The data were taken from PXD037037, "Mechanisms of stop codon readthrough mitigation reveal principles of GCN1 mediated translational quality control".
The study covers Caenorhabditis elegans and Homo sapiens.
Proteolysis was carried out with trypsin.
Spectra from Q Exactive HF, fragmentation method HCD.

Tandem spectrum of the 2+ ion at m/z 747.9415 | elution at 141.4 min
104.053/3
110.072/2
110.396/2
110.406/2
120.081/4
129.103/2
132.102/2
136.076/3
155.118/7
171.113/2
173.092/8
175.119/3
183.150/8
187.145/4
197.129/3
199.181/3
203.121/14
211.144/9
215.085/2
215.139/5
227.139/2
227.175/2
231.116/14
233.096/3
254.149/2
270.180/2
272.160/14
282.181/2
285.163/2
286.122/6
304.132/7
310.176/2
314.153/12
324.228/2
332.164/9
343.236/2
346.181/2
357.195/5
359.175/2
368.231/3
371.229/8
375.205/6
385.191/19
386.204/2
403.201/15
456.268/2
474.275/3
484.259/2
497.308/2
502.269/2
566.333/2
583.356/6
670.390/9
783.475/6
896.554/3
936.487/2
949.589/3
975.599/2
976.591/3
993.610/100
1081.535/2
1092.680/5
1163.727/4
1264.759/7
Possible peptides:
- VMTAVPLLSPTPLR: 0.99
Modified residues: none; Elemental formula: C68H119N17O18S; Precursor mass error: +3.0 ppm; Backbone bonds with an ion: 9 of 13; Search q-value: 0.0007; Precursor neutral mass: 1493.868 Da; Residues the ladder does not order: V1-M2, P10-L13
Interpreted peaks:
104.053/3 "M immonium"
110.072/2 "?"
110.396/2 "?"
110.406/2 "?"
120.081/4 "?"
129.103/2 "?"
132.102/2 "?"
136.076/3 "?"
155.118/7 "?"
171.113/2 "internal-AV"
173.092/8 "internal-TA"
175.119/3 "y1"
183.150/8 "internal-PL-CO"
187.145/4 "?"
197.129/3 "internal-VP"
199.181/3 "internal-LL-CO"
203.121/14 "a2"
211.144/9 "internal-PL"
215.085/2 "internal-MT-H2O"
215.139/5 "?"
227.139/2 "?"
227.175/2 "internal-LL"
231.116/14 "b2"
233.096/3 "internal-MT"
254.149/2 "internal-TAV-H2O"
270.180/2 "?"
272.160/14 "internal-TAV"
282.181/2 "?"
285.163/2 "?"
286.122/6 "internal-MTA-H2O"
304.132/7 "internal-MTA"
310.176/2 "?"
314.153/12 "b3-H2O"
324.228/2 "internal-PLL"
332.164/9 "b3"
343.236/2 "?"
346.181/2 "?"
357.195/5 "?"
359.175/2 "?"
368.231/3 "y3-NH3"
371.229/8 "?"
375.205/6 "a4"
385.191/19 "b4-H2O"
386.204/2 "?"
403.201/15 "b4"
456.268/2 "?"
474.275/3 "a5"
484.259/2 "b5-H2O"
497.308/2 "y9^2+"
502.269/2 "b5"
566.333/2 "y5-NH3"
583.356/6 "y5"
670.390/9 "y6"
783.475/6 "y7"
896.554/3 "y8"
936.487/2 "?"
949.589/3 "?"
975.599/2 "y9-H2O"
976.591/3 "y9-NH3"
993.610/100 "y9"
1081.535/2 "?"
1092.680/5 "y10"
1163.727/4 "?"
1264.759/7 "y12"